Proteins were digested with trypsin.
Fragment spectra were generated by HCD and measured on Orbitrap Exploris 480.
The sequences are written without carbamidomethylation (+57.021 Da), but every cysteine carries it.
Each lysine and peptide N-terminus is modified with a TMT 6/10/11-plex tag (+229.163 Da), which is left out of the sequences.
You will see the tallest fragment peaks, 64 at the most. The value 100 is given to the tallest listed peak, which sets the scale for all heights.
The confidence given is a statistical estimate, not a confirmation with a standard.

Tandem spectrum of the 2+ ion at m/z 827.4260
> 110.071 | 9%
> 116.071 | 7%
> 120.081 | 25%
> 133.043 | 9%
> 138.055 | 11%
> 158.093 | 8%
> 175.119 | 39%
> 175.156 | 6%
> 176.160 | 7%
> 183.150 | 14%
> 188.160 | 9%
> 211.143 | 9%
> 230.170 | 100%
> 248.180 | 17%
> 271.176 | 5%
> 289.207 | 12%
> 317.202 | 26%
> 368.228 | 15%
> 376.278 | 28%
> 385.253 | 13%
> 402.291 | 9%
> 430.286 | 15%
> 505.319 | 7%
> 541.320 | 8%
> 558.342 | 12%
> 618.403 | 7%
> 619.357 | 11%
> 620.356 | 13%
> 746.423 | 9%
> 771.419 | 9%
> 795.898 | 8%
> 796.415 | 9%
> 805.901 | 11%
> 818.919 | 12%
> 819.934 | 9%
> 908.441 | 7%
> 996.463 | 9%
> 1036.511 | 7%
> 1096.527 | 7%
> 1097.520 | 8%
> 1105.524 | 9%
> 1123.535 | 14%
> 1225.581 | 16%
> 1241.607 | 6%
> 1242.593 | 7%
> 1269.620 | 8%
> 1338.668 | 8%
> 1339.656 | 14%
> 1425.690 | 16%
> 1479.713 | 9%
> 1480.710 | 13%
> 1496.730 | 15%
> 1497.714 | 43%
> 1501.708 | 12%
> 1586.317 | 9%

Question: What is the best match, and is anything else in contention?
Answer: SIQTSCESFPLR
Match confidence: 99%
Next best: none

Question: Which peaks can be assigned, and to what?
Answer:
175.119	y1
385.253	y3
619.357	y5
908.441	y7
1096.527	y9
317.202	b1
430.286	b2
558.342	b3
746.423	b5
1269.620	b9
1479.713	b11
158.093	y1-NH3
271.176	y2-NH3
368.228	y3-NH3
541.320	b3-NH3
1105.524	b8-NH3
289.207	a1
402.291	a2
1241.607	a9
818.919	precursor-NH3(2+)
120.081	F immonium
133.043	C(cam) immonium
230.170	intact tag
1480.710	b11 isotope

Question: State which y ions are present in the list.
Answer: y1, y3, y5, y7 and y9.

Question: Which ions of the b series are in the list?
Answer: b1, b2, b3, b5, b9 and b11.

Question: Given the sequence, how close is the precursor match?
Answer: The theoretical value, m/z 827.4270, yields a relative error of -1.2 ppm.

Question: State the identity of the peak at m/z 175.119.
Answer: mz=175.119; ion=y1; description=the last residue (R), charge 1+